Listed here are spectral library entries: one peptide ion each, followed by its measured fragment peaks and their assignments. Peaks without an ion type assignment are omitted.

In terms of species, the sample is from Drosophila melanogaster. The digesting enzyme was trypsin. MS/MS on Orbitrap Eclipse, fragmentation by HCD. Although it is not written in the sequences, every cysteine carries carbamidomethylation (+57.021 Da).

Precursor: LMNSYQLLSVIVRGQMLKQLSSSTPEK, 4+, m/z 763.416
m/z = 173.128; i = 17.23; ann = int. LS-CO / m/z = 185.165; i = 23.59; ann = int. VI-CO / m/z = 186.087; i = 14.81; ann = int. GQ / m/z = 187.107; i = 22.89; ann = y3++ /
m/z = 201.123; i = 33.12; ann = int. LS / m/z = 202.082; i = 17.48; ann = int. NS / m/z = 213.160; i = 21.08; ann = int. VI / m/z = 214.155; i = 17.58; ann = int. QL-CO /
m/z = 217.137; i = 100.00; ann = a2 / m/z = 242.150; i = 22.40; ann = int. QL / m/z = 245.131; i = 37.31; ann = b2 / m/z = 246.090; i = 16.44; ann = int. MN /
m/z = 251.102; i = 19.03; ann = int. SY / m/z = 292.130; i = 25.49; ann = int. YQ / m/z = 359.175; i = 14.06; ann = b3 / m/z = 365.147; i = 16.13; ann = int. NSY /
m/z = 373.209; i = 48.13; ann = y3 / m/z = 379.160; i = 17.03; ann = int. SYQ / m/z = 493.204; i = 14.53; ann = int. NSYQ / m/z = 735.351; i = 21.88; ann = y7 /
m/z = 772.776; i = 19.85; ann = b20+++ / m/z = 814.796; i = 14.29; ann = y22+++ / m/z = 848.438; i = 29.47; ann = y8 / m/z = 869.148; i = 31.16; ann = y23+++ /
m/z = 936.174; i = 60.29; ann = y25+++ / m/z = 976.500; i = 20.76; ann = y9 / m/z = 979.855; i = 19.05; ann = y26+++ / m/z = 1001.060; i = 14.14; ann = y18++ /
m/z = 1044.573; i = 85.12; ann = y19++ / m/z = 1101.116; i = 71.80; ann = y20++ / m/z = 1157.658; i = 41.65; ann = y21++ / m/z = 1221.686; i = 29.72; ann = y22++
Probability correct: 99%

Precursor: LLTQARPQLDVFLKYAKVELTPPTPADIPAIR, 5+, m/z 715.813
m/z = 169.097; i = 8.73; ann = int. PA / m/z = 175.119; i = 8.29; ann = y1 / m/z = 199.180; i = 36.65; ann = a2 / m/z = 215.139; i = 4.57; ann = int. LT /
m/z = 227.175; i = 16.10; ann = b2 / m/z = 228.650; i = 13.81; ann = y4++ / m/z = 278.151; i = 8.36; ann = int. TPP-H2O / m/z = 284.125; i = 29.66; ann = int. PAD /
m/z = 296.161; i = 18.88; ann = int. TPP / m/z = 359.241; i = 6.48; ann = y3 / m/z = 397.209; i = 4.74; ann = int. TPPT / m/z = 426.751; i = 47.31; ann = y8++ /
m/z = 439.267; i = 6.14; ann = y4-NH3 / m/z = 456.293; i = 100.00; ann = y4 / m/z = 468.269; i = 5.19; ann = y9-H2O++ / m/z = 565.322; i = 11.49; ann = y11-H2O++ /
m/z = 568.825; i = 6.16; ann = b10++ / m/z = 569.377; i = 29.71; ann = y5 / m/z = 574.327; i = 19.14; ann = y11++ / m/z = 579.278; i = 17.30; ann = int. PPTPAD /
m/z = 618.358; i = 6.69; ann = b11++ / m/z = 683.415; i = 4.64; ann = b6 / m/z = 684.404; i = 40.62; ann = y6 / m/z = 712.412; i = 5.36; ann = precursor-NH3^5 /
m/z = 755.440; i = 23.46; ann = y7 / m/z = 852.493; i = 53.71; ann = y8 / m/z = 894.514; i = 5.23; ann = precursor++++ / m/z = 929.529; i = 6.24; ann = b16++ /
m/z = 953.539; i = 8.29; ann = y9 / m/z = 1002.893; i = 4.67; ann = b27+++ / m/z = 1032.582; i = 6.65; ann = y10-H2O / m/z = 1050.596; i = 7.32; ann = y10 /
m/z = 1136.642; i = 10.91; ann = b10 / m/z = 1205.696; i = 6.69; ann = b21-H2O++ / m/z = 1214.701; i = 30.57; ann = b21++ / m/z = 1235.709; i = 10.30; ann = b11 /
m/z = 1382.779; i = 7.64; ann = b12 / m/z = 1495.862; i = 10.05; ann = b13
Probability correct: 99%